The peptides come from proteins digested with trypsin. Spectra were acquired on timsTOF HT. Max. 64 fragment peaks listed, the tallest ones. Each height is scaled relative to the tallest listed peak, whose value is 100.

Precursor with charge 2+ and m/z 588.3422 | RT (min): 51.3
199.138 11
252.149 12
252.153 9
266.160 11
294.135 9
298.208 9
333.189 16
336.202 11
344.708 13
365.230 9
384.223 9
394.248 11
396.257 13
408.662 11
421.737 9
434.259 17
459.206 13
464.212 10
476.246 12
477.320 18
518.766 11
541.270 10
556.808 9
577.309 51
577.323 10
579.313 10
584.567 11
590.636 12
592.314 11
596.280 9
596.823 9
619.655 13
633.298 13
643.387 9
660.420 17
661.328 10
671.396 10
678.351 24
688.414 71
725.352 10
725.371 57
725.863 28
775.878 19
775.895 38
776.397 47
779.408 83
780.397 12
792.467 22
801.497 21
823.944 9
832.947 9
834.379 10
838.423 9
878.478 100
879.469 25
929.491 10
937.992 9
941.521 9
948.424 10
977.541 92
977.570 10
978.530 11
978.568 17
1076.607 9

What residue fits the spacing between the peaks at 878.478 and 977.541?
A residue mass of 99.068, that of valine (V), matches the observed gap of 99.063.

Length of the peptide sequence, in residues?
Length: 10 residues.

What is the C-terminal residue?
Lysine [K].

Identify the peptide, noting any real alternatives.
{"VVVVTTPFWK": "secure"}

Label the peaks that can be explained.
333.19 y2 | 577.31 y4 | 678.35 y5 | 779.41 y6 | 878.48 y7 | 977.54 y8 | 1076.61 y9 | 298.21 b3 | 661.33 y5-NH3